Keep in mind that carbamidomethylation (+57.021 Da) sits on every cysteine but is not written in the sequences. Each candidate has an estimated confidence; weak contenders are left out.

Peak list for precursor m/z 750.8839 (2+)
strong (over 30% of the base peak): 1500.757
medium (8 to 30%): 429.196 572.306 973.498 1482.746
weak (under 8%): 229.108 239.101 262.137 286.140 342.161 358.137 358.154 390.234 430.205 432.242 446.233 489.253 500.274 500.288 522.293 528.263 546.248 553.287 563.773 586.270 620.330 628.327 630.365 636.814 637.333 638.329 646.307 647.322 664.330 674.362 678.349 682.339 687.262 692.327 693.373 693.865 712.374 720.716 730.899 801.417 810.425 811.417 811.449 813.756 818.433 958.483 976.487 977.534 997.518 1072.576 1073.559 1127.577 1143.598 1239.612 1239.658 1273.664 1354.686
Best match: DLEAVYKEYKDK, 99%
Molecular formula: C68H105N15O23
Calculated monoisotopic mass: 1499.7508 Da
Bonds covered: 10 of 11
Observed mass: 1499.753 Da
Interpreted peaks: 262.137 -> y2, 358.154 -> b3, 390.234 -> y3, 429.196 -> b4, 528.263 -> b5, 553.287 -> y4, 572.306 -> y9(2+), 636.814 -> y10(2+), 664.330 -> y5-18, 682.339 -> y5, 693.373 -> y11(2+), 801.417 -> b7-18, 810.425 -> y6, 973.498 -> y7, 1072.576 -> y8, 1143.598 -> y9, 1239.612 -> b10, 1500.757 -> prec

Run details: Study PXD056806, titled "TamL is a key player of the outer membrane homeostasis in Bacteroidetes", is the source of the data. Sample species: Flavobacterium johnsoniae. Sample conditions: medium: CYE medium. The digestion used trypsin. Spectra were acquired on timsTOF Pro.